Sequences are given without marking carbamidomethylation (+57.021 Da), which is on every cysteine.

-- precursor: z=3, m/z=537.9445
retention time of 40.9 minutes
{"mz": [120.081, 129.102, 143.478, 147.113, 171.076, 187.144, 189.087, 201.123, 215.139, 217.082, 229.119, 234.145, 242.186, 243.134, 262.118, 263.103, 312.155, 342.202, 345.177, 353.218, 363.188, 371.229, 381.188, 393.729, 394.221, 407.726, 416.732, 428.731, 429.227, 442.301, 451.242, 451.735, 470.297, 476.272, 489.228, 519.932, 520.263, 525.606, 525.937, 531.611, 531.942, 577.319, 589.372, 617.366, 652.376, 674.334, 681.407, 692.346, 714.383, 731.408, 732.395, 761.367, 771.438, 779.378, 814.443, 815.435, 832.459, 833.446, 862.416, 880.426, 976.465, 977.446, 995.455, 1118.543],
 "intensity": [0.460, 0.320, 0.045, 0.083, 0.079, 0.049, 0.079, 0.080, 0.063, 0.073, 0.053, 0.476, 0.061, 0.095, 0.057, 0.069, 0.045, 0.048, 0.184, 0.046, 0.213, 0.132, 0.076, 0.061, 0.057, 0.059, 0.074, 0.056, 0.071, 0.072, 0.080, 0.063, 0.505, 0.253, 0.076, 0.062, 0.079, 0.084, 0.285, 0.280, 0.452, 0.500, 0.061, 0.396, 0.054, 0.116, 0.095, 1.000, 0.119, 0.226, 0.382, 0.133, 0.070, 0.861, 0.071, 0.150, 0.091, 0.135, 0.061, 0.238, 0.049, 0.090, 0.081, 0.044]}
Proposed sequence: KLEVFNTSDTLESK as its M+1 isotope (moderate, 75%); alternatively KLEVFN(deam)TSDTLESK (very low, 15%)
Deamidation and a 13C precursor both add about 1 Da.
Protein match: Condensin complex subunit dpy-26 (dpy-26, G5EGE9)
Position in protein: 484-497
Protein's organism: Caenorhabditis elegans
Measured neutral mass: 1610.812 Da (M+1 peak)
Fragment assignments (best match):
- 692.346: y6
- 779.378: y7
- 470.297: b4
- 577.319: y5
- 234.145: y2
- 120.081: Imm-F
- 531.942: precursor-NH3+++
- 617.366: b5
- 129.102: y1-H2O
- 531.611: precursor-H2O+++
- 476.272: y4
- 880.426: y8
- 731.408: b6
- 363.188: y3
- 345.177: y3-H2O
- 815.435: b7-NH3
- 761.367: y7-H2O
- 371.229: b3
- 714.383: b6-NH3
- 674.334: y6-H2O
- 243.134: int. LE
- 832.459: b7
- 977.446: y9-NH3
- 147.113: y1
- 201.123: int. EV-CO
- 451.242: b8-H2O++
- 171.076: int. TS-H2O
- 189.087: int. TS
- 489.228: y9-NH3++
- 381.188: y7-H2O++
- 416.732: b7++
- 217.082: int. DT
- 442.301: a4
- 814.443: b7-H2O
- 215.139: int. TL
- 451.735: b8-NH3++
- 589.372: a5
- 862.416: y8-H2O
- 242.186: b2
- 407.726: b7-H2O++
- 262.118: int. FN
- 229.119: int. EV
- 187.144: int. TL-CO
- 976.465: y9-H2O
- 342.202: int. LEV
- 353.218: b3-H2O
- 1118.543: b10-NH3

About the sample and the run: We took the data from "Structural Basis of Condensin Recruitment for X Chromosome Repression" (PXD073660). Sampled organism(s): Caenorhabditis elegans. Recorded for this sample: treatment: BS3 cross-linking; dose: 0.5 mM BS3; extract: in-gel trypsin digest of cross-linked bands. The digest was prepared with trypsin. Instrument of acquisition: Orbitrap Ascend.